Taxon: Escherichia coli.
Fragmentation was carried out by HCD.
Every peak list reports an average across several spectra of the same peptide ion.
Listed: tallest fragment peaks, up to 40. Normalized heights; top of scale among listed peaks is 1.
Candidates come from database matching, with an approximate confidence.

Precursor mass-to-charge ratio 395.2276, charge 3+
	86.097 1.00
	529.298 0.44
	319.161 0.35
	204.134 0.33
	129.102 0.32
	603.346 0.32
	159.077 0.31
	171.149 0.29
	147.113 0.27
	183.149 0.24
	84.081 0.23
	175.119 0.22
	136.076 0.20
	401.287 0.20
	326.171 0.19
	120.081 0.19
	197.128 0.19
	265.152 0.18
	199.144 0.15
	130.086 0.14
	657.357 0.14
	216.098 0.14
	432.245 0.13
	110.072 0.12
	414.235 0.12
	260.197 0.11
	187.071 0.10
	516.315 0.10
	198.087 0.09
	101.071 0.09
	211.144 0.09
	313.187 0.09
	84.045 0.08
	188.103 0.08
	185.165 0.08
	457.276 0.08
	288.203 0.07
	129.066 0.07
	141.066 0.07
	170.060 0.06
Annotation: 147.113 y1 +K, 204.134 y2 +G, 319.161 y3 +D, 432.245 y4 +I, 529.298 y5 +P, 265.152 y5^2+, 657.357 y7 +GA, 199.144 b2 +VV, 313.187 b3 +N, 414.235 b4 +T, 129.102 y1-H2O, 130.086 y1-NH3, 171.149 a2, 101.071 GA-CO internal, 129.066 GA internal, 183.149 PI-CO internal, 188.103 NT-CO internal, 198.087 NT-H2O internal, 211.144 PI internal, 216.098 NT internal, 326.171 PID internal, 84.081 imm(K-NH3), 86.097 imm(L/I)
Assignment: VVNTLGAPIDGK
Match confidence: confident
Calculated mass: 1182.6608 Da
Explained intensity: 68%
Source protein: ATP synthase subunit alpha (atpA, P0ABB0)
Order not shown by the fragments: G6-A7